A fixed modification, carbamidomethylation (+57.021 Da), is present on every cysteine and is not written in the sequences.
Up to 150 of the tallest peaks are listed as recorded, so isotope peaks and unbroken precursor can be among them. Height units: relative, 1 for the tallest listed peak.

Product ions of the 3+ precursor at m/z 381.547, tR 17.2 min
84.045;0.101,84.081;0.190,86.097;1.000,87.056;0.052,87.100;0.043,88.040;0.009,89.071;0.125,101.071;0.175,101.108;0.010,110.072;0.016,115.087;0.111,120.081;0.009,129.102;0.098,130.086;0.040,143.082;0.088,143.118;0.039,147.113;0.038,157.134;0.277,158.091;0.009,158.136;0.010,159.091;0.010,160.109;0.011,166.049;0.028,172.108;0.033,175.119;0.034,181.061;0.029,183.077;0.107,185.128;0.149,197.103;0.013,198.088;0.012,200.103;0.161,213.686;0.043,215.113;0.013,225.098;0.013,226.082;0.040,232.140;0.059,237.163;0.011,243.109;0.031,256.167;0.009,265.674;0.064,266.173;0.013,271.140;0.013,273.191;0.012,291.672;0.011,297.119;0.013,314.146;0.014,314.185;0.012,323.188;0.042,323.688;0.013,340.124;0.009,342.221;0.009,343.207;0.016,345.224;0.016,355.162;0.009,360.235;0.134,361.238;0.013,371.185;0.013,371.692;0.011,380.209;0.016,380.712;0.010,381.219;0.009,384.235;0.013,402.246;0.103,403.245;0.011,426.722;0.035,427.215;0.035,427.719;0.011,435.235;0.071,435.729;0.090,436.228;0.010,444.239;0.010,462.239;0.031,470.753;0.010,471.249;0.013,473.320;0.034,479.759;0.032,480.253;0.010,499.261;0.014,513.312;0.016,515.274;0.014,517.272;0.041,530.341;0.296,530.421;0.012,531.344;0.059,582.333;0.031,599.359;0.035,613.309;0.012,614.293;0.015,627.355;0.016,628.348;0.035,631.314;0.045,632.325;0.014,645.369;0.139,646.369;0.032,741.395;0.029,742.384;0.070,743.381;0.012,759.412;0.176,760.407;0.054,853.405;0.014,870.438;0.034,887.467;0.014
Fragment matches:
y1 +K 147.11
y3 +GR 360.24
y4 +I 473.32
y4^2+ 237.16
y5 +G 530.34
y5^2+ 265.67
y6 +N(deam) 645.37
y6^2+ 323.19
y7 +N 759.41
y8 +Q 887.47
y8^2+ 444.24
y9^2+ +A 479.76
y10^2+ +A 515.27
b2 +LA 185.13
b3 +A 256.17
y1-18 129.10
y1-17 130.09
y3-17 343.21
y3-17^2+ 172.11
y5-17 513.31
y7-17 742.38
y7-17^2+ 371.69
y8-17 870.44
y8-17^2+ 435.73
y9-17^2+ 471.25
b5-18 480.25
a2 157.13
internal-AA-28 115.09
internal-AA 143.08
internal-AQ 200.10
internal-QN-28 215.11
internal-QN 243.11
internal-AAQ 271.14
internal-AQN 314.15
internal-GIGR 384.24
Q-17 immonium 84.05
K-17 immonium 84.08
L/I immonium 86.10
N immonium 87.06
Q immonium 101.07
K immonium 101.11
L/I immonium M+1 87.10
a2 M+1 158.14
y5^2+ M+1 266.17
y6^2+ M+1 323.69
y3 M+1 361.24
y8-17^2+ M+1 436.23
y5 M+1 531.34
y6 M+1 646.37
y7-17 M+1 743.38
Call: LAAQNN(deam)GIGRK (99%)
Modifications: deamidation on N6 | Monoisotopic mass: 1141.6204 Da | Matched intensity: 74%

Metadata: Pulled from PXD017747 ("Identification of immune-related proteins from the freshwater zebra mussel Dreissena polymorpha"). The sample is from Dreissena polymorpha. Protease for the digest: trypsin. Instrument used: Q Exactive HF.